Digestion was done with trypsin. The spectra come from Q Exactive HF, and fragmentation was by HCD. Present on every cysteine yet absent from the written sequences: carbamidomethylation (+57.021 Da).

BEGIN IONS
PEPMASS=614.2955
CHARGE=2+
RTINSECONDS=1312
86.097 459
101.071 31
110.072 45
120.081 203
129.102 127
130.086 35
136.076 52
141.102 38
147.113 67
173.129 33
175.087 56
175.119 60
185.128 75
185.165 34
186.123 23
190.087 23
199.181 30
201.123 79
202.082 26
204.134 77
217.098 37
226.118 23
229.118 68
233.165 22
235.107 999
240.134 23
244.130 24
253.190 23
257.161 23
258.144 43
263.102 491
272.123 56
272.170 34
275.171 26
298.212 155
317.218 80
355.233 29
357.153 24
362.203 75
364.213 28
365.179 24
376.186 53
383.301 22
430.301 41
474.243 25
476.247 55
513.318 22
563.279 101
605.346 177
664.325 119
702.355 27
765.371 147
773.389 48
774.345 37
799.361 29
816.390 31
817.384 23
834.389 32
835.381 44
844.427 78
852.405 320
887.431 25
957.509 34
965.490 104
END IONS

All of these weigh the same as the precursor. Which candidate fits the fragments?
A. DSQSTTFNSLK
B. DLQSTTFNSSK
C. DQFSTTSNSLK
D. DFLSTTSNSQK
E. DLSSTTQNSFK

Answer: D, DFLSTTSNSQK. Matched b and y ions: 1 for A, 2 for B, 1 for C, 11 for D and 2 for E.

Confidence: 99%
Matched peaks: a2 (235.107) | b2 (263.102) | imm L/I (86.097) | y8 (852.405) | imm F (120.081) | y7 (765.371) | y1-H2O (129.102) | y6 (664.325) | y9 (965.490) | y5 (563.279) | int. LS (201.123) | y3 (362.203) | y1 (147.113) | y4 (476.247) | b3 (376.186) | y8-NH3 (835.381) | y2-NH3 (258.144) | y1-NH3 (130.086) | int. LS-CO (173.129) | y8-H2O (834.389) | imm Q (101.071) | y2 (275.171) | int. SN (202.082) | y9-H2O++ (474.243) | y2-H2O (257.161)